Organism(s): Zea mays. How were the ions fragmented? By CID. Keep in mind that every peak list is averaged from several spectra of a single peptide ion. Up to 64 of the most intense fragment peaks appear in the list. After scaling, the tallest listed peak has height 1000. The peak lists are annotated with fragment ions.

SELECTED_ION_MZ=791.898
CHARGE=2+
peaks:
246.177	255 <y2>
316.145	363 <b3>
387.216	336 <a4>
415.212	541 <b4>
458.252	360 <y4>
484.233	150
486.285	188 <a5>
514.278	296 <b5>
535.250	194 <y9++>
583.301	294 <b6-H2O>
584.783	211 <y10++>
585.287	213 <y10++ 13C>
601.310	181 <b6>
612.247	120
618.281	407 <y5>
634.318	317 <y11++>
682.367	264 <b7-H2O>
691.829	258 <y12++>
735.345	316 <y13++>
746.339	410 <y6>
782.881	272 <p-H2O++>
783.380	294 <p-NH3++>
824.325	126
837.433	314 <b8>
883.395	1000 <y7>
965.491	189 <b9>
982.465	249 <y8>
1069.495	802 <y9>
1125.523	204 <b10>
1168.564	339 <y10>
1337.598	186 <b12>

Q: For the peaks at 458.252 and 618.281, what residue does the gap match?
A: A residue mass of 160.031, that of cysteine (C) with carbamidomethylation, matches the observed gap of 160.029.

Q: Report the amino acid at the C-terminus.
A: K, that is, lysine.

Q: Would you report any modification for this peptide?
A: Affirmative: carbamidomethylation on C10.

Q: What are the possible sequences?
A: LSDVVSVHQC[Carbamidomethyl]PDVK
Probability correct: 99%

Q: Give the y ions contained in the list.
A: y2, y4, y5, y6, y7, y8, y9, y10, y11, y12 and y13.

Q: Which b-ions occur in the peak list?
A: b3, b4, b5, b6, b8, b9, b10 and b12.